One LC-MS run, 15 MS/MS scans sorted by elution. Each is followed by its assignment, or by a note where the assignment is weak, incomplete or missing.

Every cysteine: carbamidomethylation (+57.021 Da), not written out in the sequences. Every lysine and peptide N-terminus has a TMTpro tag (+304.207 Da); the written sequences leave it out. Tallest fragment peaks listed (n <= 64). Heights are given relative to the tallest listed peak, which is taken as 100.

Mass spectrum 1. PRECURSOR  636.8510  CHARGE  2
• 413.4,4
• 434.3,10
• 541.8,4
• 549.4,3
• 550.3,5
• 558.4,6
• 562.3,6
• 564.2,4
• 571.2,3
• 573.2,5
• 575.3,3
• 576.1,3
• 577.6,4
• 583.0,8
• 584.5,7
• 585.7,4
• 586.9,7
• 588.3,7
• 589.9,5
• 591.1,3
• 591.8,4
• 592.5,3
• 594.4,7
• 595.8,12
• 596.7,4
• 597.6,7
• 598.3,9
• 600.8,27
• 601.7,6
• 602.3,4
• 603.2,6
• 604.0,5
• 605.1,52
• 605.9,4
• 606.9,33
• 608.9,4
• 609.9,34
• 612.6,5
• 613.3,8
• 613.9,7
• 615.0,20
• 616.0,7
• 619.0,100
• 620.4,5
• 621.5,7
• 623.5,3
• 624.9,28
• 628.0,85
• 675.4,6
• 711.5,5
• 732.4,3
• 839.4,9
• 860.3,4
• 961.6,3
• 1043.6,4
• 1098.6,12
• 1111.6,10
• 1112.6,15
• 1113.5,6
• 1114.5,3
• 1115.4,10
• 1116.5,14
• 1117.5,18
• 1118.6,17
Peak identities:
413.4,y3
434.3,b1
562.3,b2
598.3,y5
628.0,parent-H2O²⁺
675.4,b3
711.5,y6
732.4,b4
839.4,y7
961.6,b6
1098.6,b7
Candidate: EQIGQTHR
Assignment confidence: 0.99

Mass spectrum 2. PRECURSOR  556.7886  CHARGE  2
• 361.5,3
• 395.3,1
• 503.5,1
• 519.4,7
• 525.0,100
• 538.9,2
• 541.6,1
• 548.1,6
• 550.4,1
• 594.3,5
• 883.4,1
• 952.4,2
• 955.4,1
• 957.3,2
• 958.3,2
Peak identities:
519.4,b2
548.1,parent-H2O²⁺
594.3,y5
Candidate: VDNAM[+15.9949]SR
Assignment confidence: 0.60

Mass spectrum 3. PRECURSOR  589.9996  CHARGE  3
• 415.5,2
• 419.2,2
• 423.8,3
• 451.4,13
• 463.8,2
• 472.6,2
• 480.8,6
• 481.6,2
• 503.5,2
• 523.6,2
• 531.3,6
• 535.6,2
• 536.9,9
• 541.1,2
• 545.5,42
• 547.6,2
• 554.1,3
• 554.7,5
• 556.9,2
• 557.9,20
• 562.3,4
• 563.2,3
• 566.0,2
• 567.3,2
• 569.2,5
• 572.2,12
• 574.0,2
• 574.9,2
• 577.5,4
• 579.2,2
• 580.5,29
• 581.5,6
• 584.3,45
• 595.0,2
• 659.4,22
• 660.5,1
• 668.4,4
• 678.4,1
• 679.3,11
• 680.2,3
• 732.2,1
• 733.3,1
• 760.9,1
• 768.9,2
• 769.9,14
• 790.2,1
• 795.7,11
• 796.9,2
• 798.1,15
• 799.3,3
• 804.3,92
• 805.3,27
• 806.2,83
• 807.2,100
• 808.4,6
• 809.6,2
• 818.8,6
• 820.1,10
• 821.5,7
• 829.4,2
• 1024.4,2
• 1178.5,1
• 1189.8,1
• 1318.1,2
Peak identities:
423.8,b5²⁺
451.4,y1
480.8,b6²⁺
545.5,b7²⁺
572.2,b2-H2O
580.5,y2
581.5,y2 iso1
584.3,parent-H2O³⁺
595.0,b8²⁺
659.4,b9²⁺
679.3,y3
680.2,y3 iso1
Candidate: REGAQNEVEK
Assignment confidence: 0.99

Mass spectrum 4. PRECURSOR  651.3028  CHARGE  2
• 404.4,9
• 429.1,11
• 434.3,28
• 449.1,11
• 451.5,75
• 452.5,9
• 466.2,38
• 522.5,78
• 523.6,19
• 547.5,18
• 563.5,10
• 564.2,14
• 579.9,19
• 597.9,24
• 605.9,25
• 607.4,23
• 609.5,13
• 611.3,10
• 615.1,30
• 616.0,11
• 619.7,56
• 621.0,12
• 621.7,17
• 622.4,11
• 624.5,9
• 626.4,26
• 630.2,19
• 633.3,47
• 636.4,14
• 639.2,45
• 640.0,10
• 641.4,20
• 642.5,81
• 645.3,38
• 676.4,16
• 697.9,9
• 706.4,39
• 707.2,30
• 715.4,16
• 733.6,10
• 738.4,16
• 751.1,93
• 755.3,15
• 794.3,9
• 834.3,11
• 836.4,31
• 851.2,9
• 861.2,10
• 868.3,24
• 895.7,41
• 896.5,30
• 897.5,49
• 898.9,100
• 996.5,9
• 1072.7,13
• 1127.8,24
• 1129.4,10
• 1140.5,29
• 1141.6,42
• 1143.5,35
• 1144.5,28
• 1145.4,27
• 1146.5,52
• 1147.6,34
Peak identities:
434.3,b1
449.1,y3-NH3
466.2,y3
547.5,b2
642.5,parent-H2O²⁺
755.3,y5
836.4,b4
868.3,y6
996.5,b5
Candidate: ELCECMR
Assignment confidence: 0.90

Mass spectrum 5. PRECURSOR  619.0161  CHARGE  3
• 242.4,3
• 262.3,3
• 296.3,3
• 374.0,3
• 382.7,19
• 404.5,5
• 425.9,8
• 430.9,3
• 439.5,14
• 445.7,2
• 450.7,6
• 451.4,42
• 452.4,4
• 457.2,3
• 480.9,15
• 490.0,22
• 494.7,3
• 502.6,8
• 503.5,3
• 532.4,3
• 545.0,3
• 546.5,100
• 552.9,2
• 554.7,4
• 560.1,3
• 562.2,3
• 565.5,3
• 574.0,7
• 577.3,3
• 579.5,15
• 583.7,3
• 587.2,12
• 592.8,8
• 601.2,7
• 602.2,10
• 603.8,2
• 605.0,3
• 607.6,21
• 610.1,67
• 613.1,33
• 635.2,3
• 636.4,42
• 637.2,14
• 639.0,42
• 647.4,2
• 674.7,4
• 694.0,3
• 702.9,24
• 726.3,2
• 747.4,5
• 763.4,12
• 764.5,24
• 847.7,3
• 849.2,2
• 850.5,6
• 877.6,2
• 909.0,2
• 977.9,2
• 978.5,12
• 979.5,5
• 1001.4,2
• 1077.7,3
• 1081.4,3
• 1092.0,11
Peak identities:
382.7,y4²⁺ or b4²⁺
404.5,b1
425.9,b5²⁺
439.5,y5²⁺
451.4,y1
452.4,y1 iso1
480.9,b6-H2O²⁺
490.0,b6²⁺
546.5,b7²⁺
579.5,y2
610.1,b8²⁺
613.1,parent-H2O³⁺
636.4,y3
637.2,y3 iso1
639.0,b9²⁺
702.9,b10²⁺
763.4,b4
764.5,y4
850.5,b5
877.6,y5
978.5,b6
979.5,b6 iso1
Candidate: VCQASQLQGQK
Assignment confidence: 0.99

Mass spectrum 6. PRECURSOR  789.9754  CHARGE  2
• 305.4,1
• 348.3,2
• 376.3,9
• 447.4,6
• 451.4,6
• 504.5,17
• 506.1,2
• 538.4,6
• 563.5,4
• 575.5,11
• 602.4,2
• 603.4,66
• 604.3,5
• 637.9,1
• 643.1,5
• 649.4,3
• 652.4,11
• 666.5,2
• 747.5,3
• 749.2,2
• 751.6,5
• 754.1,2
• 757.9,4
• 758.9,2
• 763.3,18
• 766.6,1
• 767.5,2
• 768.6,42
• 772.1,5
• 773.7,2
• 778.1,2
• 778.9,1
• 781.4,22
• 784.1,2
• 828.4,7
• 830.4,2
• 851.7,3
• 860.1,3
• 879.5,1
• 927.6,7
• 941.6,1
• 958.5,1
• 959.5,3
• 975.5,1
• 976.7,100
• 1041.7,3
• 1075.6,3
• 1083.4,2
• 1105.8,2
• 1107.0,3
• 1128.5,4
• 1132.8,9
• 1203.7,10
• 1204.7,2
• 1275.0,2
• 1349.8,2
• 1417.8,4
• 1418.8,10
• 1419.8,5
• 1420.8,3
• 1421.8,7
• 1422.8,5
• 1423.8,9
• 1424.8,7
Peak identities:
348.3,a1
376.3,b1
447.4,b2
451.4,y1
504.5,b3
538.4,y2
575.5,a4
603.4,b4
604.3,b4 iso1
652.4,y3
751.6,y4
781.4,parent-H2O²⁺
828.4,b6
927.6,b7
976.7,y6
1041.7,b8
1132.8,y8
1203.7,y9
1204.7,y9 iso1
Candidate: AAGVPQVNSK
Assignment confidence: 0.99

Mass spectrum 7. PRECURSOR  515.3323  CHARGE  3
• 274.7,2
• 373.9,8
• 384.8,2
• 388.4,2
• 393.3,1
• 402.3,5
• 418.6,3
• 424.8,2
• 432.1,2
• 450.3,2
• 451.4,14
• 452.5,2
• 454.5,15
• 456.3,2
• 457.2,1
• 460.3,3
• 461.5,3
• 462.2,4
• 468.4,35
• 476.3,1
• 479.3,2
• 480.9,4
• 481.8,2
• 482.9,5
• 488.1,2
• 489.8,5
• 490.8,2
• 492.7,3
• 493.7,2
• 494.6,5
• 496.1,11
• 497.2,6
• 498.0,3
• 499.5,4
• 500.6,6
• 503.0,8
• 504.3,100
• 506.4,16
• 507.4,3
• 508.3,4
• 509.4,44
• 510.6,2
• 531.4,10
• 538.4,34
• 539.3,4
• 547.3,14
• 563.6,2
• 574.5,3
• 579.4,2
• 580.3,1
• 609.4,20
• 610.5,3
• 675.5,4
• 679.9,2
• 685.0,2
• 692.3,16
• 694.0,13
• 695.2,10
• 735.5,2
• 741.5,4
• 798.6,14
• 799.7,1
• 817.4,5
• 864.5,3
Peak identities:
373.9,y4²⁺
402.3,y5²⁺
451.4,y1
452.5,y1 iso1
468.4,b6²⁺
509.4,parent-H2O³⁺
531.4,b2
538.4,y2
539.3,y2 iso1
547.3,b8²⁺
609.4,y3
741.5,b4
798.6,b5
799.7,b5 iso1
Candidate: LIPLGHASK
Assignment confidence: 0.99

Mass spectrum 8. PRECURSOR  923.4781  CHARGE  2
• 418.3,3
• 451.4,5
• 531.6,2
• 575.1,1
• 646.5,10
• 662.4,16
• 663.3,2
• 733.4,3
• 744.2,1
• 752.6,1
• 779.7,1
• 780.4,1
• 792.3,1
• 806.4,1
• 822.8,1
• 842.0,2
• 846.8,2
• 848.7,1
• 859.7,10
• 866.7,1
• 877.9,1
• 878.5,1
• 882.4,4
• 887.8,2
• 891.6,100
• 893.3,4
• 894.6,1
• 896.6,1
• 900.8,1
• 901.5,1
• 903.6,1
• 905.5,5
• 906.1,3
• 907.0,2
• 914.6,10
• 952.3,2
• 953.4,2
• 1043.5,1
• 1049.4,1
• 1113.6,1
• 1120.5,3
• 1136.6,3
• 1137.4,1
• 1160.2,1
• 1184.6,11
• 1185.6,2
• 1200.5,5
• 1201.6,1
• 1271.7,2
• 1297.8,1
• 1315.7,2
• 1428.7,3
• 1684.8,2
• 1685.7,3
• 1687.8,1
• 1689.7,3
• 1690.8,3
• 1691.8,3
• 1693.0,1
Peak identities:
418.3,b1
451.4,y1
531.6,b2
646.5,b3
662.4,y4
663.3,y4 iso1
733.4,y5
893.3,y6
914.6,parent-H2O²⁺
1184.6,b7
1185.6,b7 iso1
1200.5,y8
1201.6,y8 iso1
1428.7,y10
Candidate: ILDM[+15.9949]CCAPGGK
Assignment confidence: 0.99

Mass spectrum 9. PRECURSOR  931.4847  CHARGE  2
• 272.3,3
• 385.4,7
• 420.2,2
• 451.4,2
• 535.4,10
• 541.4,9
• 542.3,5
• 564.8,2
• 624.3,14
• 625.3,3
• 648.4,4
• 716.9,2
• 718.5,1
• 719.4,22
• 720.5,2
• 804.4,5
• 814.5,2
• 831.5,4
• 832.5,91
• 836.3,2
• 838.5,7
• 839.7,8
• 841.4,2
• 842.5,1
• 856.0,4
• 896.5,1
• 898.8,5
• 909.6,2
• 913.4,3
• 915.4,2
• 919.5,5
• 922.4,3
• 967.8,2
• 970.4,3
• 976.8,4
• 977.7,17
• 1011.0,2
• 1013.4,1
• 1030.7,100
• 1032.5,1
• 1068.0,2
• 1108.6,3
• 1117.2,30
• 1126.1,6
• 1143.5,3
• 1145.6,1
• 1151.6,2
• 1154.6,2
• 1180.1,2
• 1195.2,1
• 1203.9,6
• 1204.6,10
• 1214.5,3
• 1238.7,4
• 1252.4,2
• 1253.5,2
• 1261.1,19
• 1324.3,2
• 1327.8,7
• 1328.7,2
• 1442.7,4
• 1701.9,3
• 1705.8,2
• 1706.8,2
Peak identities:
420.2,b1
535.4,b2
624.3,y6
625.3,y6 iso1
648.4,b3
719.4,b4
720.5,b4 iso1
804.4,a5
832.5,b5
922.4,parent-H2O²⁺
1030.7,y10
1143.5,y11
1214.5,y12
1238.7,b9
1327.8,y13
1328.7,y13 iso1
1442.7,y14
Candidate: DDLAIPPPDYGAASR
Assignment confidence: 0.99

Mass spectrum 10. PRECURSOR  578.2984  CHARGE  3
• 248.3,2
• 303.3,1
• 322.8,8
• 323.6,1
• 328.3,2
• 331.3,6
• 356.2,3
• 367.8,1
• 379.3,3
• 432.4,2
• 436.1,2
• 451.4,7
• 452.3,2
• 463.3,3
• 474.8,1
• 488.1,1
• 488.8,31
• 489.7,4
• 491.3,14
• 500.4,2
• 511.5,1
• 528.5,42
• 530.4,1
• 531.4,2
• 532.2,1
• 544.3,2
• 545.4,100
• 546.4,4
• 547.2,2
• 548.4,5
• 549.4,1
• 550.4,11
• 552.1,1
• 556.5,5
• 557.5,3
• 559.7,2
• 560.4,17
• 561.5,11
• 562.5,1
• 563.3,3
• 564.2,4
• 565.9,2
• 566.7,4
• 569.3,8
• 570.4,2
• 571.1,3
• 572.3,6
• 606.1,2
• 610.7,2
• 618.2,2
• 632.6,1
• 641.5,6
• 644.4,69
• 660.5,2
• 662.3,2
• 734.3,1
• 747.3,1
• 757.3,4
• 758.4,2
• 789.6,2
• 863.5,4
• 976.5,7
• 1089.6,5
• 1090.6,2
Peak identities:
322.8,y5²⁺
379.3,y6²⁺
488.8,b5²⁺
491.3,y8-H2O²⁺
545.4,b6²⁺
644.4,y5
757.3,y6
758.4,y6 iso1
863.5,b4
976.5,b5
1089.6,b6
1090.6,b6 iso1
Candidate: NWEEIIPEDQR
Assignment confidence: 0.98

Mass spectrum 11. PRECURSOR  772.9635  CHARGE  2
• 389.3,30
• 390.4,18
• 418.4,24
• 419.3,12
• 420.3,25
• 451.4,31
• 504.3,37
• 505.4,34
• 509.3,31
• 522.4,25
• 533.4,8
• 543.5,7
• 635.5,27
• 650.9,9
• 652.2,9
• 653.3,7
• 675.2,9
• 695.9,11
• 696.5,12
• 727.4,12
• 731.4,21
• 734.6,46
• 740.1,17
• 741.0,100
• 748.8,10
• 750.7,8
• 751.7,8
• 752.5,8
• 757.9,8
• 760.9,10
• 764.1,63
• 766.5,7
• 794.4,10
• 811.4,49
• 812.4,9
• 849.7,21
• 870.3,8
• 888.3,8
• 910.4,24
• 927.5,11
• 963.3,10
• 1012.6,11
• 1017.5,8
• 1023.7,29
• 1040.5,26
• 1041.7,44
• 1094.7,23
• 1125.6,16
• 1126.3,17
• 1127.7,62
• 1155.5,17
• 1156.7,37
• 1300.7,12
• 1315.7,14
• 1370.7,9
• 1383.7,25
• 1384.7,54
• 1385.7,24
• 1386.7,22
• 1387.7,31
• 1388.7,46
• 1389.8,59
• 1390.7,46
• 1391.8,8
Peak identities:
420.3,b1
451.4,y1
504.3,y2-H2O
522.4,y2
533.4,b2
635.5,y3
696.5,b3
734.6,y4
764.1,parent-H2O²⁺
811.4,b4
812.4,b4 iso1
849.7,y5
910.4,b5
1012.6,y6
1023.7,b6
1094.7,b7
1125.6,y7
Candidate: DLYDVLAK
Assignment confidence: 0.99

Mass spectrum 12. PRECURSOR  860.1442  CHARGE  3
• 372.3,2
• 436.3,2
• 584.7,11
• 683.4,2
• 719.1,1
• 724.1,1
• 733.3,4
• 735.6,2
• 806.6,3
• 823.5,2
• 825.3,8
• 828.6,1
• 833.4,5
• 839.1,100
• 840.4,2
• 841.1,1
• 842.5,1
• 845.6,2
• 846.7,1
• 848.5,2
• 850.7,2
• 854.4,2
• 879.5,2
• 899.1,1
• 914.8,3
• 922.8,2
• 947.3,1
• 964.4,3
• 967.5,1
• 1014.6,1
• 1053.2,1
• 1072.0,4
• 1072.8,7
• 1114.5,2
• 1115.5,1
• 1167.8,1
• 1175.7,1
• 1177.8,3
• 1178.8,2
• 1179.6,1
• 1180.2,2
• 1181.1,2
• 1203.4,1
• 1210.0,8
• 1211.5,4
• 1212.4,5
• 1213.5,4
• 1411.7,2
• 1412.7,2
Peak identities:
436.3,y3
584.7,b5²⁺
806.6,b9²⁺
914.8,b11²⁺
964.4,b12²⁺
1072.0,b14²⁺
1411.7,y12
1412.7,y12 iso1
Candidate: GLFIKPTVFSEVTDNM[+15.9949]R
Assignment confidence: 0.99

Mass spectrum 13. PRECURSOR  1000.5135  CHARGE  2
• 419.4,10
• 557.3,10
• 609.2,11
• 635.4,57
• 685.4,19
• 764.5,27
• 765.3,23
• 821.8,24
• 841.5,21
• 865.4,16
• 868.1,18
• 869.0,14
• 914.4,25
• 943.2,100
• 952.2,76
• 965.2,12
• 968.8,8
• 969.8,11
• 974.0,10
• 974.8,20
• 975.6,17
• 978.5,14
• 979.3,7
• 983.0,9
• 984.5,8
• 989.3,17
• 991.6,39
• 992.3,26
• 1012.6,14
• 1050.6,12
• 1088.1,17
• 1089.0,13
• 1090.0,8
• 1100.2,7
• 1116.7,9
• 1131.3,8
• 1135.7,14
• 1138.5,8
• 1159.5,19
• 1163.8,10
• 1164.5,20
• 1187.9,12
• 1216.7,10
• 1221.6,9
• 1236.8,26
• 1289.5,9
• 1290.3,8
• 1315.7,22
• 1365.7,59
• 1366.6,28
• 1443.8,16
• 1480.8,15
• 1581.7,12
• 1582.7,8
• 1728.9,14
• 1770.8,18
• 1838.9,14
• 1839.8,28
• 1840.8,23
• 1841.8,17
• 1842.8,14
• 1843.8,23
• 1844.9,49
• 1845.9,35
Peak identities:
419.4,b1
557.3,y4
635.4,b3
685.4,y5
764.5,b4
841.5,y7
865.4,b5
943.2,b13²⁺
984.5,a6
991.6,parent-H2O²⁺
1012.6,b6
1135.7,y9
1159.5,b7
1216.7,b8
1236.8,y10
1315.7,b9
1365.7,y11
1366.6,y11 iso1
1443.8,b10
1480.8,y12
1581.7,y13
1582.7,y13 iso1
1728.9,b12
Candidate: NTDETFFGVQWVRP
Assignment confidence: 0.99

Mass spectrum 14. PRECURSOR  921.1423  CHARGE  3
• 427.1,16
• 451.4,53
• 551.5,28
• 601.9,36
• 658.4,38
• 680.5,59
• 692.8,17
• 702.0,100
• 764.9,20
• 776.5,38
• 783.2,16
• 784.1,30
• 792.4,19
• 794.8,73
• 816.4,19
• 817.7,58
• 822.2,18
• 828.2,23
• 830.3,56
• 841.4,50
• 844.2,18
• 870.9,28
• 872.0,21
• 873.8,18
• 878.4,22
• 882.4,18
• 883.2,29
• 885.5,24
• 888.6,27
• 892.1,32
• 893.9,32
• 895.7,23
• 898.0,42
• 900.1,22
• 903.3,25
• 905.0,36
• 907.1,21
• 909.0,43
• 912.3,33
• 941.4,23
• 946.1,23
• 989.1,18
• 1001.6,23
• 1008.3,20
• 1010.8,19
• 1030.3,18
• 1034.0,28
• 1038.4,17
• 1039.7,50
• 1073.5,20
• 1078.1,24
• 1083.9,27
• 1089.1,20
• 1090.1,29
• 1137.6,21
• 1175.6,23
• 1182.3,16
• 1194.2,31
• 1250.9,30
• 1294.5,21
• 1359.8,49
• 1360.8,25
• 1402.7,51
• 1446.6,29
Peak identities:
551.5,b2
680.5,y12²⁺
776.5,b4
1073.5,b7
1137.6,b18²⁺
1175.6,y10
1194.2,b19²⁺
1250.9,b20²⁺
1294.5,b21²⁺
1359.8,y12
1360.8,y12 iso1
1402.7,b10
1446.6,y13
Candidate: FVPQPAEELSPSSPMDAWILSR
Assignment confidence: 0.90

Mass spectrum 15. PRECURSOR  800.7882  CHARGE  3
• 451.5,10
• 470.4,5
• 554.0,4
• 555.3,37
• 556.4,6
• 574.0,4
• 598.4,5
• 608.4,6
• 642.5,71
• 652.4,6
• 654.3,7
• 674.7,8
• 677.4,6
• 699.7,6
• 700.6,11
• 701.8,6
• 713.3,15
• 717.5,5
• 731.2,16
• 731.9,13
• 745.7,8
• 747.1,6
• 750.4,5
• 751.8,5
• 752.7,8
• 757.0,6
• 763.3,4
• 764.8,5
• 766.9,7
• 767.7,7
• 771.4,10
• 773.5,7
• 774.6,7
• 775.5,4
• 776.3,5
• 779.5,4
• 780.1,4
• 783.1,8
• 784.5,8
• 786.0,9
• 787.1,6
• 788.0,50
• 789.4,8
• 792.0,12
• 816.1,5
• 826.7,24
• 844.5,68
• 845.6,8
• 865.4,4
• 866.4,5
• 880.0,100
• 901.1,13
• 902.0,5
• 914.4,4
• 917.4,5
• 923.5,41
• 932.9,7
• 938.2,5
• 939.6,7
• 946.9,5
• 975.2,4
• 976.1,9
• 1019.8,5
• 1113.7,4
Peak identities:
470.4,y9²⁺
555.3,y5
556.4,y5 iso1
642.5,y6
652.4,b3
713.3,y7
788.0,b11²⁺
826.7,y15²⁺ or y8
844.5,b12²⁺
880.0,b13²⁺
923.5,b14²⁺
939.6,y9
Candidate: LYAPFYSSDILIASPLGLR
Assignment confidence: 0.90

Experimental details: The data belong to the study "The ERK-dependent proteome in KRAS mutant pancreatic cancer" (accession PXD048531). Sample origin: Homo sapiens. Sample conditions: material: cultured cells; health: pancreatic ductal adenocarcinoma (KRAS mutant); extract: total peptides (global proteome); multiplexed conditions: SCH772984 1 uM vs vehicle (DMSO), 1 h and 24 h; fraction: 8. Protease used: trypsin. For these measurements the instrument was Orbitrap Fusion Lumos and fragmentation was done by CID. Fragment masses are of low resolution, good to about 0.5 m/z.